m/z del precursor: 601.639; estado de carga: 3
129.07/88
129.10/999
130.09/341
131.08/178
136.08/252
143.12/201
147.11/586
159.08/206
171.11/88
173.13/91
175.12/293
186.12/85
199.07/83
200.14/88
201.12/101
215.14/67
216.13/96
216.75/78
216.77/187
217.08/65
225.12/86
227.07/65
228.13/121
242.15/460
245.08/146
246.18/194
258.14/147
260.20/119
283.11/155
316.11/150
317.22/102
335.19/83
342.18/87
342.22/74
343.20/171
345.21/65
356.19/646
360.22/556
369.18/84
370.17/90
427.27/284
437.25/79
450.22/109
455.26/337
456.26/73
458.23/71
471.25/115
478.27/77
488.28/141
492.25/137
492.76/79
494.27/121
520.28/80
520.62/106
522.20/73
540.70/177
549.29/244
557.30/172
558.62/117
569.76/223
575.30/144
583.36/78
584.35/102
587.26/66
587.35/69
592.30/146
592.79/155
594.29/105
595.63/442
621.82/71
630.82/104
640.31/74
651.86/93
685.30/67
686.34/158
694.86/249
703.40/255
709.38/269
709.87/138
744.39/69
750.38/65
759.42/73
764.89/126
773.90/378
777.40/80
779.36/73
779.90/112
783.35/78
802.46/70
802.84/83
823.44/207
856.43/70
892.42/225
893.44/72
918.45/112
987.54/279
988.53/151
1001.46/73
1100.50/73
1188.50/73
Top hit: EDAVKEEEAVKEEAVK
Confidence: firm
Modified residues: none
Bonds covered: 12 of 15
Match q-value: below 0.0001
Protein: Cell cycle and apoptosis regulator protein 2 (Ccar2, Q8VDP4)
Residues: 580-595
Species: Mus musculus
Precursor neutral mass: 1801.895 Da
Residues whose order the peaks leave open: none
Identified fragments:
129.10 → y1-H2O
130.09 → y1-NH3
147.11 → y1
217.08 → a2
227.07 → b2-H2O
245.08 → b2
246.18 → y2
316.11 → b3
317.22 → y3
343.20 → y6-H2O++
437.25 → y8++
458.23 → KEEA internal
520.28 → y14+++
520.62 → y14+++ 13C
557.30 → y5-H2O
558.62 → y15+++
575.30 → y5
595.63 → parent-H2O+++
621.82 → y11-H2O++
630.82 → y11++
694.86 → y12++
703.40 → y6
744.39 → y13++
779.36 → b14++
783.35 → b7-H2O
802.46 → y7
1001.46 → b9
1100.50 → b10

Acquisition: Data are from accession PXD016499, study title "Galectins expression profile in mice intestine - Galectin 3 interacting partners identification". Source species: Mus musculus. Cleaved with trypsin. Fragmentation technique: HCD.